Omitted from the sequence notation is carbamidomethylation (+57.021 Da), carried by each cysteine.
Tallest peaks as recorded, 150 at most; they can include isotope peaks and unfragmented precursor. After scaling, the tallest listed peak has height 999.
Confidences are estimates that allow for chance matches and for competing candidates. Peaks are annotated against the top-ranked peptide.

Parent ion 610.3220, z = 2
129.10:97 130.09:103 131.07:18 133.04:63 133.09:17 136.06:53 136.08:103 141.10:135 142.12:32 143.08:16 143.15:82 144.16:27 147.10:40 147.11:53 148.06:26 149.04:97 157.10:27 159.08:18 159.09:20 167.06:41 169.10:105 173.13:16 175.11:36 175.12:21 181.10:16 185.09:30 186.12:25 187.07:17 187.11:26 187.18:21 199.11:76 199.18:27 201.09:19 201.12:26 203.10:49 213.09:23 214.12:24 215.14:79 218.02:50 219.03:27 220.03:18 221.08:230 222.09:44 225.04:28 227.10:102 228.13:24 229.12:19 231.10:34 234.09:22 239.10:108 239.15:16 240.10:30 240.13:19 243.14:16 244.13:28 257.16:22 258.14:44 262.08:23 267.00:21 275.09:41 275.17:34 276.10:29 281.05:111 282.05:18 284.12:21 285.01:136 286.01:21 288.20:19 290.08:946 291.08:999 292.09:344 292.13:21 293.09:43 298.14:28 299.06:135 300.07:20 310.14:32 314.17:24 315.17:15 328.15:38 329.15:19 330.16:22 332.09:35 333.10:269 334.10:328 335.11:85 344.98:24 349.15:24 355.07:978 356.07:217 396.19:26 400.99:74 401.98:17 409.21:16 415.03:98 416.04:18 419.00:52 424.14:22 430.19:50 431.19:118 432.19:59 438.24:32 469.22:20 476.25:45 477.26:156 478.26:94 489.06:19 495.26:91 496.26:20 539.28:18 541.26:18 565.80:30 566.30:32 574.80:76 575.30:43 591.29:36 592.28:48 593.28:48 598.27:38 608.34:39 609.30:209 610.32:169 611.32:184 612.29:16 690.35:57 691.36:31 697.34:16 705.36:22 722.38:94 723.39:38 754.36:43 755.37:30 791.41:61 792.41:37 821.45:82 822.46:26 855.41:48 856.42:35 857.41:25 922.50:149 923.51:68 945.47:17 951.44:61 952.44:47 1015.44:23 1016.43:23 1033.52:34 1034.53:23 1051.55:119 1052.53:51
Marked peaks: y1 = 147.11, y2 = 275.17, y3 = 438.24, y4 = 495.26, y5 = 608.34, y6 = 722.38, y7 = 821.45, y8 = 922.50, y9 = 1051.55, y10++ = 574.80, b2 = 169.10, b3 = 298.14, b6 = 612.29, b9 = 945.47, y1-H2O = 129.10, y1-NH3 = 130.09, y2-H2O = 257.16, y2-NH3 = 258.14, y6-NH3 = 705.36, y9-H2O = 1033.52, y10-H2O++ = 565.80, y10-NH3++ = 566.30, a2 = 141.10, p++ = 610.32, immonium Y = 136.08, y4 isotope = 496.26, y10++ isotope = 575.30, y6 isotope = 723.39, y7 isotope = 822.46, y8 isotope = 923.51, y9-H2O isotope = 1034.53
Best hit: APETVNIGYQK (confidence 0.99)
Mods: none
Chemical formula: C54H86N14O18
Matched intensity: 18%
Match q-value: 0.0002
Neutral mass: 1218.629 Da
Likely also present: TTCTGVEM(ox)FR (2+), giving b2 = 203.10, y3 = 469.22, y4 = 598.27, y5 = 697.34, y6 = 754.36, y8 = 1015.44

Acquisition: The protease used was trypsin. Precursors were fragmented using HCD; instrument: Orbitrap Exploris 240.